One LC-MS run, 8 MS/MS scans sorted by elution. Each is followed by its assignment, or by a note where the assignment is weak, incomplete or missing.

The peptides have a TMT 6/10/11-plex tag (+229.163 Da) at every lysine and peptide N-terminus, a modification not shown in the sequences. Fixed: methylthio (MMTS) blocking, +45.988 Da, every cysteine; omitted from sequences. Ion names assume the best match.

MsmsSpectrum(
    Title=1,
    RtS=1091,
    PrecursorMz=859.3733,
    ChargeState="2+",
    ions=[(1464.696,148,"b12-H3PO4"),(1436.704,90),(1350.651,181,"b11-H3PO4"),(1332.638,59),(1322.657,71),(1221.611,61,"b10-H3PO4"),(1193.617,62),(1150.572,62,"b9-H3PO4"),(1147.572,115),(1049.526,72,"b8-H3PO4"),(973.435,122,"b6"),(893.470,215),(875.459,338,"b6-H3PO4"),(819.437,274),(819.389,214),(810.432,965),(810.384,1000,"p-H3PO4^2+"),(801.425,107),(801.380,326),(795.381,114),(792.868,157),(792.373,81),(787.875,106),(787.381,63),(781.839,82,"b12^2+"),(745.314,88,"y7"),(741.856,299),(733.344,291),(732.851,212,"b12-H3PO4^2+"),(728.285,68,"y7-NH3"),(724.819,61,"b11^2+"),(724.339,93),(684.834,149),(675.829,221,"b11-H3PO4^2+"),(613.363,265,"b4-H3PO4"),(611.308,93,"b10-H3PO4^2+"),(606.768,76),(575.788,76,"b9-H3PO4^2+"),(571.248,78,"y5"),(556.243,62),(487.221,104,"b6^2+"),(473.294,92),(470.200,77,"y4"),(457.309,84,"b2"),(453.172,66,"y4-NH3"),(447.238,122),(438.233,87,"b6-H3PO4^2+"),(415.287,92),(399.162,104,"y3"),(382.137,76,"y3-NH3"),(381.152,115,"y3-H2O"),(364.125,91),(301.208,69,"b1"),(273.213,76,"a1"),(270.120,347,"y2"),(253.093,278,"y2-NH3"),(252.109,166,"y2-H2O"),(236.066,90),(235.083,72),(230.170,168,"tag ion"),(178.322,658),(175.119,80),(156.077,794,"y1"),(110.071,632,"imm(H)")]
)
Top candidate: ARSS(ph)FDSSTAENH (60%); or ARS(ph)SFDSSTAENH (40%)
Localization is not certain.
Observed mass: 1716.732 Da

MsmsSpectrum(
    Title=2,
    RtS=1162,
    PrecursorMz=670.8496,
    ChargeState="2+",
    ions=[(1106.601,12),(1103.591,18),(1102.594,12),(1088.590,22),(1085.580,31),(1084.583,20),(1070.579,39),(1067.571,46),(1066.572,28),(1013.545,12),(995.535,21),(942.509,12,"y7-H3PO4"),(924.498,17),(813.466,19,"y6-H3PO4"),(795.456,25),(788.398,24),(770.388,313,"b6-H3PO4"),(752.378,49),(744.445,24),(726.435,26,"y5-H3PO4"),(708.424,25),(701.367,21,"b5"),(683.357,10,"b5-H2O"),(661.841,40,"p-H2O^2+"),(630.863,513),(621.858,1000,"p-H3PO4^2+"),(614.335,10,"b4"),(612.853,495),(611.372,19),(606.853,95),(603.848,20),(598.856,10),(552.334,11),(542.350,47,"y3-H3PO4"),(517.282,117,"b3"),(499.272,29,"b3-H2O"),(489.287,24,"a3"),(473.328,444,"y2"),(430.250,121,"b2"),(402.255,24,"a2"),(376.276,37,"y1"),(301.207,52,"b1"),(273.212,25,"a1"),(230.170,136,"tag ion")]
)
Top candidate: AESPSS(ph)PK (99%)
Observed mass: 1339.685 Da
Order not fixed by the main ion series: none

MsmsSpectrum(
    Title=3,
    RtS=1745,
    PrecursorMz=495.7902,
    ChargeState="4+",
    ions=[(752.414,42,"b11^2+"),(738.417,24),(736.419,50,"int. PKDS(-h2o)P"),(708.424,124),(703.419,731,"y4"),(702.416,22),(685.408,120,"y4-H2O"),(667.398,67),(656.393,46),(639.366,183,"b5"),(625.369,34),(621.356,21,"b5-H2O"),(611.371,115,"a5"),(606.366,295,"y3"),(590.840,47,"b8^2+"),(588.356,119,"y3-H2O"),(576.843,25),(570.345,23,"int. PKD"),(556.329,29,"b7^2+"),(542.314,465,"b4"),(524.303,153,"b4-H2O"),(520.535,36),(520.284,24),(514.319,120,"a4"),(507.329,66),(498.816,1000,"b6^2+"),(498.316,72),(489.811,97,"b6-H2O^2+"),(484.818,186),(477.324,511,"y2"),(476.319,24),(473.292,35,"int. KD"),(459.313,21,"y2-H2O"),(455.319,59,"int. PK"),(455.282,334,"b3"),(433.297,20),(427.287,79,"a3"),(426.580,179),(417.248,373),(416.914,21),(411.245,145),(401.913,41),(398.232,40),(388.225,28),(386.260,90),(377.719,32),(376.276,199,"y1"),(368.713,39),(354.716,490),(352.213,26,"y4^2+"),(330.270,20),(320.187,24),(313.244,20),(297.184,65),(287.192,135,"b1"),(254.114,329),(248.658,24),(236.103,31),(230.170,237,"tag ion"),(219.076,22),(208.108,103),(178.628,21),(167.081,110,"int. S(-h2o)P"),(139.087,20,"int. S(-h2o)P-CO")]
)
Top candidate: GPASPKDS(-h2o)PPETK (80%)
Observed mass: 1979.132 Da

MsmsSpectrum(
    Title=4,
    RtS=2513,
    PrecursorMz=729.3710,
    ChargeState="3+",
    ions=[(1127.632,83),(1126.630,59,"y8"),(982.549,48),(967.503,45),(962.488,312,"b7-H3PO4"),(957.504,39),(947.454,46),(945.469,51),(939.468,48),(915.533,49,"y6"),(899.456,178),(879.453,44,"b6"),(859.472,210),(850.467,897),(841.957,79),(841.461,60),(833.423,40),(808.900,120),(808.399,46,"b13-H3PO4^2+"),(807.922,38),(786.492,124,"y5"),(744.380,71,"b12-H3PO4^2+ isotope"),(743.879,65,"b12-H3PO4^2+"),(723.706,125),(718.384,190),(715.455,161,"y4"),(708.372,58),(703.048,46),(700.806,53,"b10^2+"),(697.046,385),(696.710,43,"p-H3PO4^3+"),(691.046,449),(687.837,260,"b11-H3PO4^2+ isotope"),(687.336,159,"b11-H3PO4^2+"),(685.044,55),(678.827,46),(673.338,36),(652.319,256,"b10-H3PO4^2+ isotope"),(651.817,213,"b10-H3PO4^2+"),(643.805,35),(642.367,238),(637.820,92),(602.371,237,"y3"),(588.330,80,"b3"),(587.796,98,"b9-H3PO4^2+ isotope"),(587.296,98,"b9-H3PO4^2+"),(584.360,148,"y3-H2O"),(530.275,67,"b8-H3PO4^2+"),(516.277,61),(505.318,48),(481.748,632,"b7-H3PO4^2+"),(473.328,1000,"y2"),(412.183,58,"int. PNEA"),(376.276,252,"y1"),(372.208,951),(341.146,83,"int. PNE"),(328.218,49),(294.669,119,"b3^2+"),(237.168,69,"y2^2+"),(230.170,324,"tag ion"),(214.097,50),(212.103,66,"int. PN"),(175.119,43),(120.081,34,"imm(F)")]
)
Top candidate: RSDSFGT(ph)PNEAIEPK (98%)
Observed mass: 2185.091 Da
Order not fixed by the main ion series: R1-D3, S4-G6, P8-N9

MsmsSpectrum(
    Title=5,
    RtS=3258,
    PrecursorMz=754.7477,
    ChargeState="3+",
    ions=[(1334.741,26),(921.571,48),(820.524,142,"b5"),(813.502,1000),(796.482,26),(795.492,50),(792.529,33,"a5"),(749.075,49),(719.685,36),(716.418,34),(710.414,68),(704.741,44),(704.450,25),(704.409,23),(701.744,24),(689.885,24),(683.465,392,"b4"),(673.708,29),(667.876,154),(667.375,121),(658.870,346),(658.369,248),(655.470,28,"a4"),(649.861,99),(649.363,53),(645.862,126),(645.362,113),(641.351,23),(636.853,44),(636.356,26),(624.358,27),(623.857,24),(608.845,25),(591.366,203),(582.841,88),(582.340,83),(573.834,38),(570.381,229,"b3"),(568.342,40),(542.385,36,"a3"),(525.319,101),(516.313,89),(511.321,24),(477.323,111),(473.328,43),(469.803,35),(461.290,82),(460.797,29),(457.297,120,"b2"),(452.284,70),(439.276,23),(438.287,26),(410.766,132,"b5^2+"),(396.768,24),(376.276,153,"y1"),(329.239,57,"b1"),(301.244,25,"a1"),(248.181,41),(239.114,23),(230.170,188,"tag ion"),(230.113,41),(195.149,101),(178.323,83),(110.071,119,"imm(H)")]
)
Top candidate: VQLLHSQNTS(ph)LINQK picked at isotope +1 (20%); or VQLLHSQNT(ph)SLINQK picked at isotope +1 (10%); or VQLLHS(ph)QN(deam)TSLINQK (5%); or VQLLHS(ph)QNTSLINQK picked at isotope +1 (5%)
Observed mass: 2261.221 Da (M+1 peak)

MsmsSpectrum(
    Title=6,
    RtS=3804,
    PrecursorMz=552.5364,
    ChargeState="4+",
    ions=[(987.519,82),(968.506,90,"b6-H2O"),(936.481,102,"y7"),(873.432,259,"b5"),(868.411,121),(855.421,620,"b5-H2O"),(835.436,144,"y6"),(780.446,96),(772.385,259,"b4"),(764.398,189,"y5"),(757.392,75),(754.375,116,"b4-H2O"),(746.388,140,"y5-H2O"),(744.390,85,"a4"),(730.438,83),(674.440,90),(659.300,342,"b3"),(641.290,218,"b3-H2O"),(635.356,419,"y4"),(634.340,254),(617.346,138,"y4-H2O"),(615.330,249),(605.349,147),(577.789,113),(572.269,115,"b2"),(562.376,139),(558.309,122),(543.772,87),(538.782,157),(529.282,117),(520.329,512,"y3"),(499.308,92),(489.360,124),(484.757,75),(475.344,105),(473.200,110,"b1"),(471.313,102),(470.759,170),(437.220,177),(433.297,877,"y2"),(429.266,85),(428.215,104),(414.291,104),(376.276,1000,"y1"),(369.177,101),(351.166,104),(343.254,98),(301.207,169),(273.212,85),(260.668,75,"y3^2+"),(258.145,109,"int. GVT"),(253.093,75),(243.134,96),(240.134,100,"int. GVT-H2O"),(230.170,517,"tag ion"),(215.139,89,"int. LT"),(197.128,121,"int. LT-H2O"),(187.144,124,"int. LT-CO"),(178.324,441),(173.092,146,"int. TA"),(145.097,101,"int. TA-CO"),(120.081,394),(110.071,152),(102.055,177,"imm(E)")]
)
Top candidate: Y(ph)VSLTIQGVTAEDSGK picked at isotope +1 (55%); or Y(ph)VSLTIQ(deam)GVTAEDSGK (45%)
Either deamidation, or the instrument picked a heavier isotope.
Observed mass: 2206.116 Da (M+1 peak)

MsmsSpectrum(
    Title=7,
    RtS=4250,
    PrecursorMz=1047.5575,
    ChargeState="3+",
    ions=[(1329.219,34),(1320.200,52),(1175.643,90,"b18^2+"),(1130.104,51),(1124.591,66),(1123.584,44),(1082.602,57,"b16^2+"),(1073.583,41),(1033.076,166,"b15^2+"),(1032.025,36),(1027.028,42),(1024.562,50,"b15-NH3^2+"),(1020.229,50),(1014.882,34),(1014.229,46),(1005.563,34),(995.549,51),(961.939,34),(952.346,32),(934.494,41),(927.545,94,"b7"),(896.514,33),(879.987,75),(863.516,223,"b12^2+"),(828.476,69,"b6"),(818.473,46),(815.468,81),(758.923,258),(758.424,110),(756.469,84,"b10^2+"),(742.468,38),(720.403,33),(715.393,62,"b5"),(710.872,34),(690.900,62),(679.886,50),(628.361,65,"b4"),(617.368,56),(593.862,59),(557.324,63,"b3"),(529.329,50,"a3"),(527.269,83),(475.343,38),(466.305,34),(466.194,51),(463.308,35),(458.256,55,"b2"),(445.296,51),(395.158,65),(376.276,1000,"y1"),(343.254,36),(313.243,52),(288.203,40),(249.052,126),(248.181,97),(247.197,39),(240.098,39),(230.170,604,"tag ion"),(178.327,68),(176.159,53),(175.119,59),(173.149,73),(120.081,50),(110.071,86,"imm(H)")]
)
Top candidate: NNVASLVINKVDHSDVGEYTCK picked at isotope +2 (99%)
Observed mass: 3139.651 Da (M+2 peak)
Order not fixed by the main ion series: N1-N2, I8-K10, V11-D12, H13-D15, G17-E18, Y19-C21

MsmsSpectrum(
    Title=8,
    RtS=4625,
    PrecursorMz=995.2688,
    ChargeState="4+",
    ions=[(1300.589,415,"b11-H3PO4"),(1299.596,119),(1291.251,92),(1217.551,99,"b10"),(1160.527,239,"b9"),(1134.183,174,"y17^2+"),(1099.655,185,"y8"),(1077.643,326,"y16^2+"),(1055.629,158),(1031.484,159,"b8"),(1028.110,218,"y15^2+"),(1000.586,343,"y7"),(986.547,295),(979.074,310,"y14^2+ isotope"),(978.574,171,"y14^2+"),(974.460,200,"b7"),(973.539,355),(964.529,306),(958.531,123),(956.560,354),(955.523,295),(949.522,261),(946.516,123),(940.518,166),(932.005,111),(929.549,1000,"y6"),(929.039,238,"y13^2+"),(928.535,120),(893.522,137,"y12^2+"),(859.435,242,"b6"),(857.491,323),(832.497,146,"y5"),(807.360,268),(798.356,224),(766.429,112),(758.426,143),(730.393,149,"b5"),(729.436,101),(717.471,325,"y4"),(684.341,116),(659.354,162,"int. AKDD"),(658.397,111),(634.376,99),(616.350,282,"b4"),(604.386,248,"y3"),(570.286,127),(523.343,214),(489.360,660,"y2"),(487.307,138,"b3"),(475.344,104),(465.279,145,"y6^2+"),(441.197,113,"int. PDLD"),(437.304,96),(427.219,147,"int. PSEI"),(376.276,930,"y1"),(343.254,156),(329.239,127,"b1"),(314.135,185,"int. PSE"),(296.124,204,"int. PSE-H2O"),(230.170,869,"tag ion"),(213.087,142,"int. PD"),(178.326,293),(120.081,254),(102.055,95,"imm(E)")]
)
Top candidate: VSAENEN(deam)GEGT(ph)PSEIVVVAKDDVVAPDLDLK (90%)
Observed mass: 3977.046 Da
Order not fixed by the main ion series: S2-A3, T11-E14, K20-V23

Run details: The sample material stems from Mus musculus. Conditions of this sample: strain: C57BL/6J; material: quadriceps muscle; extract: TiO2 phosphopeptide enrichment (acetyl-lysine flow-through); sex: male; mixed groups: young, aged, aged + Corylin, pooled reference. Proteins were subjected to digestion with trypsin. The data come from Orbitrap Fusion Lumos.